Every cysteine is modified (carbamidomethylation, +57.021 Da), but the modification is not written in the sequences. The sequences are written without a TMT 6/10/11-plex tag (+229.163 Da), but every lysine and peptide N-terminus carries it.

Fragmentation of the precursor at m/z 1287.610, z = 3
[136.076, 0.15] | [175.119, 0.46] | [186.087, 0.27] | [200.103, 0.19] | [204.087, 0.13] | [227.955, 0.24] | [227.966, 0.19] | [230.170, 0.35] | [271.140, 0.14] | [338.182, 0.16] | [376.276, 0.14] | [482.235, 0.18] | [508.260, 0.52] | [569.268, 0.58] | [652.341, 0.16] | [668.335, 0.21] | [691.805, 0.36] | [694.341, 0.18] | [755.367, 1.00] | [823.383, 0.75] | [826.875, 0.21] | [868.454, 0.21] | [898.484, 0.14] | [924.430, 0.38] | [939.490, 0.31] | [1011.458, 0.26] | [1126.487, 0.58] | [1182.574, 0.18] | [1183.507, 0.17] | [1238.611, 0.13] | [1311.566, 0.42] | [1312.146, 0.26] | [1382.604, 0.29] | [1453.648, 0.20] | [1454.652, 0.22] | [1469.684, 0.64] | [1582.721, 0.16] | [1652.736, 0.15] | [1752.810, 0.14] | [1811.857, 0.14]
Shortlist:
1) YDWETSDGQAAQAVGQLNDIGTENEAISVSGSYR 99%
Calculated mass: 3859.7976 Da | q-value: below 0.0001 | Order taken from the database: Y1-D2, Q12-A13, V14-I20, G21-E23, N24-E25, G31-S32
Ions assigned: y1 (175.119), y2 (338.182), y4 (482.235), y5 (569.268), y6 (668.335), y7 (755.367), y8 (868.454), y9 (939.490), y11 (1182.574), y14 (1469.684), b2 (508.260), b3 (694.341), b4 (823.383), b5 (924.430), b6 (1011.458), b7 (1126.487), b8 (1183.507), b9 (1311.566), b10 (1382.604), b11 (1453.648), b13 (1652.736), internal GQ (186.087), internal QA (200.103), internal QAA (271.140), Imm-Y (136.076), intact tag (230.170), b11+i (1454.652)

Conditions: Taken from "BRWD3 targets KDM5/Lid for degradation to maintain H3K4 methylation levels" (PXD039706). Material from Drosophila melanogaster was analysed. The sample: material: embryos; time: 18-24 h after egg laying; extract: anti-HA immunoprecipitation; mixed conditions: BRWD3-HA IP and Oregon-R control IP, 3 replicates each. Digestion enzyme: trypsin. Instrument: Orbitrap Fusion; fragmentation: HCD.